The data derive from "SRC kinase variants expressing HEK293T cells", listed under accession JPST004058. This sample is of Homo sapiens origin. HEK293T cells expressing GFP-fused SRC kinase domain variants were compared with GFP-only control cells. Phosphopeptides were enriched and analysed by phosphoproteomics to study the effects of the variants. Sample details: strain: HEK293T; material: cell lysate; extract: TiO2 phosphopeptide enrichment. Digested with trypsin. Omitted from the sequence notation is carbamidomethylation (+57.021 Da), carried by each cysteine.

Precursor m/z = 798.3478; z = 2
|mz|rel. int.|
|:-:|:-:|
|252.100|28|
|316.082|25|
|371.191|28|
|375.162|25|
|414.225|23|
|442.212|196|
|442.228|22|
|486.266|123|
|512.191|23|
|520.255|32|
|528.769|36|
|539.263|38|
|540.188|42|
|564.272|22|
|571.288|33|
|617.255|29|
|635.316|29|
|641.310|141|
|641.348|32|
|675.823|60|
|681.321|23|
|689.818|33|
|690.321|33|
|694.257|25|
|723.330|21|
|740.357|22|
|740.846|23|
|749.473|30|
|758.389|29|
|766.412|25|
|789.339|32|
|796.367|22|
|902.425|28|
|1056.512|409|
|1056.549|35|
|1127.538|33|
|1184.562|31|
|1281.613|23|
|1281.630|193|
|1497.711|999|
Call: FS(ph)PGAPGGSGSQPNQK
Probability correct: 99%
Mods: phosphorylation on S2
Monoisotopic mass: 1594.6777 Da
Precursor error: +2.1 ppm
Intensity explained: 41%
Backbone bonds with an ion: 6 of 15
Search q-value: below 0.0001
From protein: Zyxin (ZYX, Q15942)
Location: 280-295
Peak identities:
442.212	b5-98
486.266	y4
512.191	a5
539.263	b6-98
540.188	b5
564.272	y12^2+
641.310	y14^2+
675.823	y15-98^2+
694.257	b7
740.357	y7-18
789.339	prec-18^2+
902.425	y9
1056.512	y11
1127.538	y12
1184.562	y13
1281.613	y14